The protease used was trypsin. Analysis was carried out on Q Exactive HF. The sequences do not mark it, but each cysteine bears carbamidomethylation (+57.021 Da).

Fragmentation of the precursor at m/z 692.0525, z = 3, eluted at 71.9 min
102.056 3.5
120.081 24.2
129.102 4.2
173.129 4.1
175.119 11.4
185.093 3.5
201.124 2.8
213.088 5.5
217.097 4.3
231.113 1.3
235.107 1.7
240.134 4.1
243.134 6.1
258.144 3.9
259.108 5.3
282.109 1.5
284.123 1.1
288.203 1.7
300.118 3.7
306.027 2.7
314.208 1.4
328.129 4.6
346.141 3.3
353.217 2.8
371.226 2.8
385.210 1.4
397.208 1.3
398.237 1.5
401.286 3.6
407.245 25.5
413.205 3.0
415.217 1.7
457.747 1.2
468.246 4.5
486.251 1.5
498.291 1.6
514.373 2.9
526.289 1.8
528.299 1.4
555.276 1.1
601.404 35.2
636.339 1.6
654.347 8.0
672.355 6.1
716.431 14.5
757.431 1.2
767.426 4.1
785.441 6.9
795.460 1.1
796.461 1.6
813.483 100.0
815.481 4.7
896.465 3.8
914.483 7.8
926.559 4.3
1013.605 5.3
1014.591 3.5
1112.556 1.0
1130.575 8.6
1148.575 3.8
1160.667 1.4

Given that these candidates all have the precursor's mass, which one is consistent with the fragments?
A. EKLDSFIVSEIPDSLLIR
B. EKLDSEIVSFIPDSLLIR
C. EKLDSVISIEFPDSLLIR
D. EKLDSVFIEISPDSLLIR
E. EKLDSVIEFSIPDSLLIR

E.

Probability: 99%
Fragment assignments:
102.056  a1
120.081  immonium F
173.129  internal SI-CO
175.119  y1
185.093  internal PD-CO
201.124  internal SI
213.088  internal PD
217.097  internal FS-H2O
235.107  internal FS
240.134  b2-H2O
243.134  internal IE
258.144  b2
282.109  internal PDS-H2O
288.203  y2
300.118  internal PDS
314.208  internal SLL
353.217  b3-H2O
371.226  b3
398.237  y7-H2O^2
401.286  y3
407.245  y7^2
413.205  internal SIPD
415.217  internal LDSV
457.747  b8^2
468.246  b4-H2O
486.251  b4
498.291  y9-H2O^2
514.373  y4
526.289  internal PDSLL
555.276  b5-H2O
601.404  y5
654.347  b6-H2O
672.355  b6
716.431  y6
767.426  b7-H2O
785.441  b7
796.461  y7-NH3
813.483  y7
896.465  b8-H2O
914.483  b8
926.559  y8
1013.605  y9
1130.575  b10-H2O
1148.575  b10
1160.667  y10